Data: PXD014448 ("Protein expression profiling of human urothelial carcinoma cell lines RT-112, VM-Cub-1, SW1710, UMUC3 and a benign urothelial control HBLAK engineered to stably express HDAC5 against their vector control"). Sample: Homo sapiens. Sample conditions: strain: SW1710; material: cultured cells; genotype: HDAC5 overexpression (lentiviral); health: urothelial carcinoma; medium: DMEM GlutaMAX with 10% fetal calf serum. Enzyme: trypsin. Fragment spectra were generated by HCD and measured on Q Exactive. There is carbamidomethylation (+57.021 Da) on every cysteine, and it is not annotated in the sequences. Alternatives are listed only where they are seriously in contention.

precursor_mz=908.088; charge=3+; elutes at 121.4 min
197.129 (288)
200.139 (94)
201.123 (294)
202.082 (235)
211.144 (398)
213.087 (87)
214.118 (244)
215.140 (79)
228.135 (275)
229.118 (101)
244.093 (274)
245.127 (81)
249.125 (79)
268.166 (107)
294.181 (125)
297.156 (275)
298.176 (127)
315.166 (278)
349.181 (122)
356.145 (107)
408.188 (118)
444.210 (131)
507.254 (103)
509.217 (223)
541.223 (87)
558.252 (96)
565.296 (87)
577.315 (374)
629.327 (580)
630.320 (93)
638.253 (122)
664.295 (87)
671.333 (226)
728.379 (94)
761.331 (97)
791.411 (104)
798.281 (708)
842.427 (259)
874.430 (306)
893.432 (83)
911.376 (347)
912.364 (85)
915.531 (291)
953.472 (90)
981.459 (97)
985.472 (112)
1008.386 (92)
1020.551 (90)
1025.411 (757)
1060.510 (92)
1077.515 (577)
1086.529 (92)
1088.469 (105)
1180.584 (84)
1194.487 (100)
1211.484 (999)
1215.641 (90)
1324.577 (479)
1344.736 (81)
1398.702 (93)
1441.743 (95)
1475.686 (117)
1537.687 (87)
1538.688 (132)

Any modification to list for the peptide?
No reportable modification.

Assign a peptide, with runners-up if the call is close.
1. NSIENIANETVNVLWNICECSSR (firm)

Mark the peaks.
int NI-CO at 200.139 | int SI at 201.123 | b2+ at 202.082 | int VN at 214.118 | int NI at 228.135 | int EN at 244.093 | y2-NH3+ at 245.127 | b3-H2O+ at 297.156 | b3+ at 315.166 | y3+ at 349.181 | b4+ at 444.210 | y4+ at 509.217 | b5-NH3+ at 541.223 | b5+ at 558.252 | y5+ at 638.253 | b6+ at 671.333 | y6+ at 798.281 | y7+ at 911.376 | b9+ at 985.472 | y8-NH3+ at 1008.386 | y8+ at 1025.411 | y9-NH3+ at 1194.487 | y9+ at 1211.484 | y10+ at 1324.577 | b13+ at 1398.702 | y12+ at 1537.687 | y12+ isotope at 1538.688

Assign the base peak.
The peak at m/z 1211.484 comes from y9+, that is, the last 9 residues (WNICECSSR), charge 1+.

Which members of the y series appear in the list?
y3, y4, y5, y6, y7, y8, y9, y10 and y12.

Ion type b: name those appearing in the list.
b2, b3, b4, b5, b6, b9 and b13.

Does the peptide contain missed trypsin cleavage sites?
No.